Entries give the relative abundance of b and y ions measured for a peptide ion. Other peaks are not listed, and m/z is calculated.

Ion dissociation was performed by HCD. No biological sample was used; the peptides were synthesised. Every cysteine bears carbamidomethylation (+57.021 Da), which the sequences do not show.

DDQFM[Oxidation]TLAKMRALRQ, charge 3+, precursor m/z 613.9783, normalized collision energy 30
147.076 59 y(1)
231.061 36 b(2)
359.120 33 b(3)
387.724 6 y(6)^2
451.771 9 y(7)^2
487.299 26 y(4)
506.188 8 b(4)
543.832 23 y(9)^2
594.356 66 y(10)^2
667.873 93 y(11)^2
741.408 100 y(12)^2
774.440 6 y(6)
805.437 19 y(13)^2

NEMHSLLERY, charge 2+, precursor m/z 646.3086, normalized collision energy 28
182.081 14 y(1)
244.093 45 b(2)
338.182 15 y(2)
375.133 16 b(3)
459.246 45 y(7)^2
467.225 8 y(3)
512.192 18 b(4)
524.766 37 y(8)^2
555.772 16 b(9)^2
580.309 28 y(4)
589.287 10 y(9)^2
599.224 9 b(5)
693.393 27 y(5)
712.308 6 b(6)
780.425 100 y(6)
825.392 6 b(7)
917.484 73 y(7)
954.435 3 b(8)
1048.524 35 y(8)
1110.536 12 b(9)

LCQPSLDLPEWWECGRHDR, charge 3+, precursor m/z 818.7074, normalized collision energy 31
175.119 21 y(1)
274.122 34 b(2)
402.181 9 b(3)
427.205 2 y(3)
651.283 5 y(9)^2
764.331 21 y(11)^2
800.358 2 y(6)
820.873 45 y(12)^2
878.386 13 y(13)^2
934.928 4 y(14)^2
978.445 11 y(15)^2
1026.971 100 y(16)^2
1082.988 25 b(17)^2
1091.000 10 y(17)^2

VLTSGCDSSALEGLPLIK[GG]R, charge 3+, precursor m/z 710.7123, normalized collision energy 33
175.119 6 y(1)
213.160 12 b(2)
314.207 2 b(3)
370.742 26 y(5)^2
417.257 6 y(2)
530.341 11 y(3)
643.425 9 y(4)
733.319 1 b(7)
740.478 100 y(5)
853.562 4 y(6)
910.583 22 y(7)
959.489 1 y(17)^2
978.420 6 b(10)
1039.626 12 y(8)
1091.504 2 b(11)
1152.710 6 y(9)
1223.747 3 y(10)
1277.568 2 b(13)
1310.779 2 y(11)
1397.811 2 y(12)

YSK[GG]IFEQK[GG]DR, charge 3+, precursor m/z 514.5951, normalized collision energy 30
175.119 35 y(1)
251.103 21 b(2)
290.146 48 y(2)
441.721 5 b(6)^2
468.730 10 y(6)^2
493.241 20 b(3)
525.272 6 y(7)^2
532.284 100 y(3)
606.325 28 b(4)
626.820 6 b(8)^2
646.341 35 y(8)^2
660.342 82 y(4)
689.857 32 y(9)^2
753.393 17 b(5)
789.385 52 y(5)
882.436 11 b(6)
936.453 55 y(6)
1049.537 25 y(7)

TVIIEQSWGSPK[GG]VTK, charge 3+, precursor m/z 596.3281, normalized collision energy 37
147.113 14 y(1)
201.123 82 b(2)
248.160 17 y(2)
314.207 23 b(3)
343.713 7 y(5)^2
347.229 10 y(3)
427.292 5 b(4)
508.780 2 y(8)^2
552.296 2 y(9)^2
556.334 4 b(5)
589.367 9 y(4)
616.325 2 y(10)^2
686.420 100 y(5)
770.412 3 b(13)^2
771.425 2 b(7)
773.452 27 y(6)
830.473 91 y(7)
1016.552 31 y(8)
1103.584 36 y(9)
1231.643 4 y(10)
1360.686 8 y(11)

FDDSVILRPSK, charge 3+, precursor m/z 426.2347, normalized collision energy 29
147.113 4 y(1)
234.145 2 y(2)
263.103 14 b(2)
300.695 3 y(5)^2
331.198 15 y(3)
357.237 12 y(6)^2
378.130 3 b(3)
406.771 13 y(7)^2
450.287 18 y(8)^2
465.162 1 b(4)
487.299 22 y(4)
507.801 21 y(9)^2
565.314 35 y(10)^2
600.383 67 y(5)
713.467 100 y(6)
812.535 20 y(7)
899.567 10 y(8)

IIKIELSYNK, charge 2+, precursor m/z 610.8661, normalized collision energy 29
147.113 30 y(1)
227.175 18 b(2)
261.156 11 y(2)
355.270 11 b(3)
424.219 5 y(3)
468.354 10 b(4)
497.782 100 y(8)^2
511.251 16 y(4)
554.324 23 y(9)^2
597.397 4 b(5)
624.335 18 y(5)
753.378 46 y(6)
866.462 70 y(7)
994.557 85 y(8)
1107.641 4 y(9)

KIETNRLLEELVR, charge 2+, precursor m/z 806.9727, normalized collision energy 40
175.119 100 y(1)
242.186 5 b(2)
274.187 8 y(2)
371.229 4 b(3)
387.271 25 y(3)
514.317 3 y(8)^2
516.314 21 y(4)
549.319 5 b(9)^2
571.338 5 y(9)^2
586.320 2 b(5)
613.841 13 b(10)^2
621.862 18 y(10)^2
645.357 9 y(5)
670.383 3 b(11)^2
686.383 3 y(11)^2
719.917 2 b(12)^2
742.421 10 b(6)
742.925 4 y(12)^2
758.441 14 y(6)
855.505 3 b(7)
871.525 20 y(7)
968.589 4 b(8)
1097.631 12 b(9)
1226.674 17 b(10)
1339.758 7 b(11)

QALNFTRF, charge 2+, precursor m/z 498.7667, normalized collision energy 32
166.086 14 y(1)
200.103 18 b(2)
313.187 8 b(3)
322.187 17 y(2)
416.227 45 b(7)^2
423.235 43 y(3)
570.303 62 y(4)
684.346 100 y(5)
797.430 93 y(6)
868.468 25 y(7)

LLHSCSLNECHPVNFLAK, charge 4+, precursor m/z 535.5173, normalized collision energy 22
306.152 2 b(5)^2
349.668 8 b(6)^2
364.234 1 b(3)
394.737 3 y(7)^2
406.210 10 b(7)^2
443.552 6 y(11)^3
463.232 4 b(8)^2
481.247 3 y(12)^3
527.753 3 b(9)^2
543.282 10 y(9)^2
607.803 14 y(10)^2
611.297 2 b(5)
638.298 3 y(16)^3
664.824 100 y(11)^2
675.993 7 y(17)^3
698.329 20 b(6)
721.366 7 y(12)^2
764.882 3 y(13)^2
788.466 3 y(7)
811.413 3 b(7)